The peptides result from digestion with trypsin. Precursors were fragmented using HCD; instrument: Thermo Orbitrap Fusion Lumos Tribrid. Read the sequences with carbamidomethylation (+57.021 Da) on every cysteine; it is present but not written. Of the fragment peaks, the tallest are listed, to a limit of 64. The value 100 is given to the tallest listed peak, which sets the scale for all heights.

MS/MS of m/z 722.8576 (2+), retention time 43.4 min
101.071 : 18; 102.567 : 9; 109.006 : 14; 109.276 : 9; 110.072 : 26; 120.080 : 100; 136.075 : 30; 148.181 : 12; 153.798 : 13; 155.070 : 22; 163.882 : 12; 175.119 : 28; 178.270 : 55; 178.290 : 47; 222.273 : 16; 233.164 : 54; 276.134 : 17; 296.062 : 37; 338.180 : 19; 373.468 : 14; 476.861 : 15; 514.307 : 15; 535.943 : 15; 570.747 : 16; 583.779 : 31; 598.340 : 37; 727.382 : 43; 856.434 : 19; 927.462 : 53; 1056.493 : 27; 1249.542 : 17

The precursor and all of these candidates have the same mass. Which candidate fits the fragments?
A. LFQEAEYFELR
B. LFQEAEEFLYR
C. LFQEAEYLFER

LFQEAEEFLYR, candidate B. Matched b and y ions per candidate: 5 for A, 7 for B and 5 for C.

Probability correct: 99%
Interpreted peaks: immonium Q 101.071 | immonium F 120.080 | immonium Y 136.075 | y1 175.119 | a2 233.164 | int. FQ 276.134 | y2 338.180 | y9-H2O++ 583.779 | y4 598.340 | y5 727.382 | y6 856.434 | y7 927.462 | y8 1056.493